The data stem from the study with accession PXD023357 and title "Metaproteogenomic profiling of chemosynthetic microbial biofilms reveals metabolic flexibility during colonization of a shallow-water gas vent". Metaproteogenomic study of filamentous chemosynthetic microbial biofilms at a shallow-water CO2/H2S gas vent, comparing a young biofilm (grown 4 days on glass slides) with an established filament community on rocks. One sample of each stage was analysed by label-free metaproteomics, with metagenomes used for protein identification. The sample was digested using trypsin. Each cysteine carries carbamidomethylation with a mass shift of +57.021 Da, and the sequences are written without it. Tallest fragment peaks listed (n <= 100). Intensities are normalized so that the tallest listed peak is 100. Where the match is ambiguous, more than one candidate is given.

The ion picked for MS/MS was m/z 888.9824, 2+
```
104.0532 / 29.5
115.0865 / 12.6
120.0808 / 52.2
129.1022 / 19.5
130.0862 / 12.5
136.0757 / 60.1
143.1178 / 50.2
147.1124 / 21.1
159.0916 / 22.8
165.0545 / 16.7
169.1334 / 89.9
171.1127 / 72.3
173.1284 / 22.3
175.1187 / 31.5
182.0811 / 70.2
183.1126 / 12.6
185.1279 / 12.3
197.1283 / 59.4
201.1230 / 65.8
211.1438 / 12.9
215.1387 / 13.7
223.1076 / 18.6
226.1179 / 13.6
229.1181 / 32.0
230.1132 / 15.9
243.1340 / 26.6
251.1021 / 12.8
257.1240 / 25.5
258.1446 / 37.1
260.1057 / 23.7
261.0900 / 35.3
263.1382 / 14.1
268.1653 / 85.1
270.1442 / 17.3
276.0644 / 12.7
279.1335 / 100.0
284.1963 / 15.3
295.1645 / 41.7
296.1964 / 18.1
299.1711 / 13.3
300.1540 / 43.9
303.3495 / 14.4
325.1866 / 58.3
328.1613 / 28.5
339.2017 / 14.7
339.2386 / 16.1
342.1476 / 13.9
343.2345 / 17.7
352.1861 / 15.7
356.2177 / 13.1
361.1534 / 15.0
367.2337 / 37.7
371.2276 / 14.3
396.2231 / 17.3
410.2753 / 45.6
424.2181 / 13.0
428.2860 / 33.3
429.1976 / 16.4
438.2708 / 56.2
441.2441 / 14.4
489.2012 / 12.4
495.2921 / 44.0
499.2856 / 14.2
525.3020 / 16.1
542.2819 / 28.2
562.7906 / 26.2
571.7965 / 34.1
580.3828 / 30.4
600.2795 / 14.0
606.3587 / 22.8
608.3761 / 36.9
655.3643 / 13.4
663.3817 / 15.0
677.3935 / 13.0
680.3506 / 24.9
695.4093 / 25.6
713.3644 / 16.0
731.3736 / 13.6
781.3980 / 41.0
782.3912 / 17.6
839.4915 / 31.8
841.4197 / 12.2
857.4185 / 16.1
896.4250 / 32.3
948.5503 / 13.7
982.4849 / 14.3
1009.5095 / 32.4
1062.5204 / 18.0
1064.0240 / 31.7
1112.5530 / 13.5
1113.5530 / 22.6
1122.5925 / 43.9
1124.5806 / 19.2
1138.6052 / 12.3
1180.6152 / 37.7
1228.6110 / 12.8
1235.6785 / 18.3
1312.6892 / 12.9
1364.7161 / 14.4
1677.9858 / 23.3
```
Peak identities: no ion series assigned
Proposed sequence: no reliable match
Neutral mass: 1775.950 Da